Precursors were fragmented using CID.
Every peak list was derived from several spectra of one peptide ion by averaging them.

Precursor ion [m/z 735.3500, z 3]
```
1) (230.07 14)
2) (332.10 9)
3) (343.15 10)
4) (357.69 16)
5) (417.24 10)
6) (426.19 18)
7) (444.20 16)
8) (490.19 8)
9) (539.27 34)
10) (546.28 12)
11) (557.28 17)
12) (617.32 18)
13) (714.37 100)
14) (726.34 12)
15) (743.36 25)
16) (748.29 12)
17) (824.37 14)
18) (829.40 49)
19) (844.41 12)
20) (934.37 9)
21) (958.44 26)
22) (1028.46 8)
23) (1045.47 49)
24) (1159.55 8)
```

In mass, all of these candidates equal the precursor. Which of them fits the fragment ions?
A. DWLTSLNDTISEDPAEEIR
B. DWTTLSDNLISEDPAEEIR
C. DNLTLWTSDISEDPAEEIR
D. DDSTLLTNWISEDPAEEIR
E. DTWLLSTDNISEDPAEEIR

DNLTLWTSDISEDPAEEIR, candidate C. How many b and y ions match? 9 for A, 9 for B, 16 for C, 9 for D and 9 for E.

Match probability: 99%
Marked peaks: y6 714.37; y7 829.40; y9 1045.47; b5-H2O 539.27; y8 958.44; b6 743.36; b4-H2O 426.19; y5 617.32; b5 557.28; y6 2+ 357.69; b4 444.20; y14 2+ 824.37; b2 230.07; b6-NH3 726.34; y4 546.28; b7 844.41; b3 343.15; y3 417.24; internal SED 332.10; b9-H2O 1028.46; b10 1159.55; internal WTSD 490.19